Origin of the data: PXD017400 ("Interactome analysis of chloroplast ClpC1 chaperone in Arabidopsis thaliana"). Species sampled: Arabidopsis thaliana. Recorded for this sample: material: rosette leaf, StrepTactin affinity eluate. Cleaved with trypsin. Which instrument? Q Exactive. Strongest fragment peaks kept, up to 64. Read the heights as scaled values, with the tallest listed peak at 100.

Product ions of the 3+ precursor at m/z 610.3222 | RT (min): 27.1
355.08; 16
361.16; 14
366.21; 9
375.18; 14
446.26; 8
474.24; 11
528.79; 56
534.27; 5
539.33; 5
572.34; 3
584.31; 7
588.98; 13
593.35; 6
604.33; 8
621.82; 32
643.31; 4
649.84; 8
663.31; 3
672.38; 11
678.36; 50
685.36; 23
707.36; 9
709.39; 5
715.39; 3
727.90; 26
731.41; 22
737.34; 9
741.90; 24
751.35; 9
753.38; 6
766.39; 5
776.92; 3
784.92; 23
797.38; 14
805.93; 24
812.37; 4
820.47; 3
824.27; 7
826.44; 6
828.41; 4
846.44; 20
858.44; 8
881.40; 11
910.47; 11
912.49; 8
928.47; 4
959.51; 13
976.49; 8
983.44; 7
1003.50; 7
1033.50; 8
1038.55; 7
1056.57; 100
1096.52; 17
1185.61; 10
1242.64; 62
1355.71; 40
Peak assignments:
y4 446.26
y6 +ER 731.41
y6^2+ 366.21
y7 +D 846.44
y8 +I 959.51
y9 +P 1056.57
y9^2+ 528.79
y10 +E 1185.61
y11 +G 1242.64
y11^2+ 621.82
y12 +L 1355.71
y12^2+ 678.36
y13^2+ +V 727.90
y14^2+ +N 784.92
y15^2+ +M(+15.99) 858.44
b3 +IM(+15.99)N 375.18
b4 +V 474.24
y7-H2O 828.41
y9-H2O 1038.55
y10-H2O^2+ 584.31
y15-CH4SO^2+ 826.44
b7-CH4SO 709.39
precursor-CH4SO^3+ 588.98
precursor-H2O^3+ 604.33
Possible sequences: {"IM(+15.99)NVLGEPIDERGEIK": "99%"}
Modified residues: oxidation on M2
Formula: C78H133N21O27S
Theoretical neutral mass: 1827.9400 Da
Precursor mass error: +2.6 ppm
Matched intensity: 65%
Bonds covered: 11 of 15
Precursor neutral mass: 1827.945 Da
Order not shown by the fragments: E11-R12, G13-K16